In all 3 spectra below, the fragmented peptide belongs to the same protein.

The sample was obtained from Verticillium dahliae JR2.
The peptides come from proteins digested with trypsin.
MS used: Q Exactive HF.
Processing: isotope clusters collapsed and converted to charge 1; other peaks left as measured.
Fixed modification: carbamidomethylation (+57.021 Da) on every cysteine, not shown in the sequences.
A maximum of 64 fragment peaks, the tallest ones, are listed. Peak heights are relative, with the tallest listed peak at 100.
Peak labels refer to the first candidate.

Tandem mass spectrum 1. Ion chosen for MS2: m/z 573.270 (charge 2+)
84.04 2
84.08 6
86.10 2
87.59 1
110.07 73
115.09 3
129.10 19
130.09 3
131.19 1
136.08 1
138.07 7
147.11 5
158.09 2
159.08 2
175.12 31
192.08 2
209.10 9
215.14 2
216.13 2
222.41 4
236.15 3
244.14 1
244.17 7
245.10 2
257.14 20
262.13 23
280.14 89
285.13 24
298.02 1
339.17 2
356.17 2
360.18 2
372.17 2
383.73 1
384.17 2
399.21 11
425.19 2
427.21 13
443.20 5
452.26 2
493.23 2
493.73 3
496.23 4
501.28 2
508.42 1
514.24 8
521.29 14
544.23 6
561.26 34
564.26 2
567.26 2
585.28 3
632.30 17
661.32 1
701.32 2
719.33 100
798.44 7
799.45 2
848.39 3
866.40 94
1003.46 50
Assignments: 175.12 [y1 +R], 561.26 [y5], 632.30 [y6 +A], 719.33 [y7 +S], 866.40 [y8 +F], 1003.46 [y9 +H], 280.14 [b3 +AAH], 427.21 [b4 +F], 514.24 [b5 +S], 585.28 [b6 +A], 158.09 [y1-NH3], 544.23 [y5-NH3], 701.32 [y7-H2O], 848.39 [y8-H2O], 425.19 [y8-NH3++], 493.23 [y9-H2O++], 493.73 [y9-NH3++], 262.13 [b3-H2O], 496.23 [b5-H2O], 567.26 [b6-H2O], 115.09 [a2], 399.21 [a4], 159.08 [SA internal], 209.10 [AH internal], 257.14 [HF-CO internal], 285.13 [HF internal], 372.17 [HFS internal], 443.20 [AHFS internal], 110.07 [immonium H]
Plausible peptides:
* AAHFSAPSSDR (high)

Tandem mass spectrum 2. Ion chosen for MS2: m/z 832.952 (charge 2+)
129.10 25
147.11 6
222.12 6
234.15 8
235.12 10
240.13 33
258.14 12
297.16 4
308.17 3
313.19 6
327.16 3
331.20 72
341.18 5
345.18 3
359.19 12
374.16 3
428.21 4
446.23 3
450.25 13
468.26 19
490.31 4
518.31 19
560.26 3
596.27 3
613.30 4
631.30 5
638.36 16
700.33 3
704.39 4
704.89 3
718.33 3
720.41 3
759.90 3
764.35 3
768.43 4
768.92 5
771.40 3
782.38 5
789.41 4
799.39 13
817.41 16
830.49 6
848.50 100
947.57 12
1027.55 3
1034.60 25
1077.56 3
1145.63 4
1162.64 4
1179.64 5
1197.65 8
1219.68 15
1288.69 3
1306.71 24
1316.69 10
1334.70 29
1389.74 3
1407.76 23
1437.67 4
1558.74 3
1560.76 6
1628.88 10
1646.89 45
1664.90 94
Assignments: 147.11 [y1 +K], 234.15 [y2 +S], 331.20 [y3 +P], 468.26 [y4 +H], 638.36 [y6 +GI], 848.50 [y8 +PI], 947.57 [y9 +V], 1034.60 [y10 +S], 1219.68 [y12 +GQ], 1306.71 [y13 +S], 1407.76 [y14 +T], 768.43 [y15++ +K], 258.14 [b2 +EK], 359.19 [b3 +T], 446.23 [b4 +S], 631.30 [b6 +GQ], 718.33 [b7 +S], 817.41 [b8 +V], 1027.55 [b10 +PI], 1197.65 [b12 +GI], 1334.70 [b13 +H], 759.90 [b15++ +PS], 129.10 [y1-H2O], 313.19 [y3-H2O], 450.25 [y4-H2O], 830.49 [y8-H2O], 1145.63 [y11-NH3], 1288.69 [y13-H2O], 1389.74 [y14-H2O], 240.13 [b2-H2O], 341.18 [b3-H2O], 428.21 [b4-H2O], 613.30 [b6-H2O], 700.33 [b7-H2O], 799.39 [b8-H2O], 1179.64 [b12-H2O], 1316.69 [b13-H2O], 789.41 [a8], 1664.90 [precursor], 235.12 [HP internal], 308.17 [GIH internal], 374.16 [TSGQ internal], 518.31 [PIGIH internal]
Plausible peptides:
* EKTSGQSVPIGIHPSK (high)

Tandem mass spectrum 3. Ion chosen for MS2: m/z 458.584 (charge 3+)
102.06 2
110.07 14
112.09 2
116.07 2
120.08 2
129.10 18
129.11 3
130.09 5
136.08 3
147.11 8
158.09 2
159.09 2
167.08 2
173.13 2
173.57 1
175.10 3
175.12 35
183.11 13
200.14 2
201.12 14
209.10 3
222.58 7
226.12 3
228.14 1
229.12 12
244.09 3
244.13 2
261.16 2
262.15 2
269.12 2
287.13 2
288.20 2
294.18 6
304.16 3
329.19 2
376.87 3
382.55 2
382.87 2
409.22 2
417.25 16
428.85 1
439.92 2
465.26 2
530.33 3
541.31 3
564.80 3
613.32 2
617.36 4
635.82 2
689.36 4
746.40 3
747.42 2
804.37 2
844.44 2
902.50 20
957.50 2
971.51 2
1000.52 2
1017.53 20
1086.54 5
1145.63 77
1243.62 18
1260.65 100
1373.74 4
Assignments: 175.12 [y1 +R], 304.16 [y2 +E], 417.25 [y3 +L], 530.33 [y4 +I], 617.36 [y5 +S], 746.40 [y6 +E], 902.50 [y7 +R], 1017.53 [y8 +D], 1145.63 [y9 +K], 382.55 [y9+++], 1260.65 [y10 +D], 229.12 [b2 +LD], 957.50 [b8], 158.09 [y1-NH3], 287.13 [y2-NH3], 564.80 [y9-NH3++], 1243.62 [y10-NH3], 201.12 [a2], 1373.74 [precursor], 244.13 [DK internal], 102.06 [immonium E], 112.09 [immonium R-NH3], 129.11 [immonium R]
Plausible peptides:
* LDKDRESILER (high)

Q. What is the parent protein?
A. KOW domain-containing protein (BJF96_g7951, A0A2J8DRD2).

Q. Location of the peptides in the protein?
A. AAHFSAPSSDR (17-27), EKTSGQSVPIGIHPSK (88-103), LDKDRESILER (111-121).

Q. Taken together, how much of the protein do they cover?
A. Covered: 38 of 136 residues = 28%.